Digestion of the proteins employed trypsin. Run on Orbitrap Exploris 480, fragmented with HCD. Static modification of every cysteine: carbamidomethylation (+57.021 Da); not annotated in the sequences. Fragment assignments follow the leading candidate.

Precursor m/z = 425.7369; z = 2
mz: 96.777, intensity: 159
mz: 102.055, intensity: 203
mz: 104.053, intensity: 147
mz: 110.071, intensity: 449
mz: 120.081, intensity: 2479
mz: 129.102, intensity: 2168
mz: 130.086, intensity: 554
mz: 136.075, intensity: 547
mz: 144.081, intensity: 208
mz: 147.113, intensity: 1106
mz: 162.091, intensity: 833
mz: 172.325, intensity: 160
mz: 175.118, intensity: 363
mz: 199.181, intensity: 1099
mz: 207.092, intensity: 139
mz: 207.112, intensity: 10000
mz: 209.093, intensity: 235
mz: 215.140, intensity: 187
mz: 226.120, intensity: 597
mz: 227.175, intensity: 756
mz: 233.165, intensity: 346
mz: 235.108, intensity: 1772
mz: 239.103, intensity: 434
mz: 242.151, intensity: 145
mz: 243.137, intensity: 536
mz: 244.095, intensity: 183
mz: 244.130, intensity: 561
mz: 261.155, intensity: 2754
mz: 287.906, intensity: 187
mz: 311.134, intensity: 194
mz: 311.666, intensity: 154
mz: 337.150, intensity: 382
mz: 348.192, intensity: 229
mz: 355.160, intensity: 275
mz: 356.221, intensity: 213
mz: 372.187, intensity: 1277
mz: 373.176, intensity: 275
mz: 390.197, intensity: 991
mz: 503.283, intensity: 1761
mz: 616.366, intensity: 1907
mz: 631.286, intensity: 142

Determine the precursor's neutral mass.
The m/z less the proton mass (1.00728), all multiplied by 2, is 849.459 Da.

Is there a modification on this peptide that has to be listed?
No reportable modification.

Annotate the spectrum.
  207.11 a2
  261.16 y2
  120.08 immonium F
  129.10 y1-H2O
  616.37 y5
  235.11 b2
  503.28 y4
  372.19 y3-H2O
  147.11 y1
  199.18 int(LL-CO)
  390.20 y3
  227.18 int(LL)
  244.13 y2-NH3
  130.09 y1-NH3
  243.14 y4-H2O++
  348.19 b3
  356.22 int(LLE)
  102.06 immonium E
  244.10 int(EN)

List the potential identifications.
1. SFLLENK (confidence 99%)

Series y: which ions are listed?
y1, y2, y3, y4 and y5.

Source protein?
Ketol-acid reductoisomerase (NADP(+)) (ilvC, Q1LPX7), residues 289 to 295.